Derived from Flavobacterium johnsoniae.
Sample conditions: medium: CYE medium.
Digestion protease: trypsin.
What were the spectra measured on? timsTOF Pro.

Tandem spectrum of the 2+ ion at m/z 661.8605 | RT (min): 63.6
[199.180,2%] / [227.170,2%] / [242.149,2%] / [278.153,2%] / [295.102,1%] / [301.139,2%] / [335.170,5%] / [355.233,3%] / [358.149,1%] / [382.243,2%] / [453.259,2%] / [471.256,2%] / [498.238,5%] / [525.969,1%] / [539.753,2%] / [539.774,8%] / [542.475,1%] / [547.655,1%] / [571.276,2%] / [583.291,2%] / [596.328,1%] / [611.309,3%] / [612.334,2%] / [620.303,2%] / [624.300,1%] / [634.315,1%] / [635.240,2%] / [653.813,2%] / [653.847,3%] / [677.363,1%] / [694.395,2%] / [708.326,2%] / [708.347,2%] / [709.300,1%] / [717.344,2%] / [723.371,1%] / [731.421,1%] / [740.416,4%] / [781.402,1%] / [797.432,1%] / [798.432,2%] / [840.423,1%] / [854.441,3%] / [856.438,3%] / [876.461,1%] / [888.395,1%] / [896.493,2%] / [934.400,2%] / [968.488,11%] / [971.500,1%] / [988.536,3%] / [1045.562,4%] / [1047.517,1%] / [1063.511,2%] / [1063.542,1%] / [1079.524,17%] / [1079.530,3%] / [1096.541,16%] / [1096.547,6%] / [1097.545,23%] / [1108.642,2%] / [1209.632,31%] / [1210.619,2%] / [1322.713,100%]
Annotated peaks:
199.180: a2
278.153: y2
335.170: y3
355.233: b3
471.256: int NDKL
498.238: y4
539.774: y9-H2O++
694.395: b6-H2O
854.441: y7
968.488: y8
988.536: b8
1045.562: b9
1079.524: y9-NH3
1096.547: y9
1209.632: y10
1322.713: p
Top hit: ILQNDKLYGMK
Probability: 0.99
Lower-ranked matches: n/a
Mods: none; Elemental formula: C59H99N15O17S; Monoisotopic mass: 1321.7064 Da; Mass error: +0.0 ppm; Protein match: DNA-directed RNA polymerase subunit beta' (rpoC, A5FIJ4); Position in protein: 1292-1302; Precursor neutral mass: 1321.706 Da; Peptide ends: one end was not made by the enzyme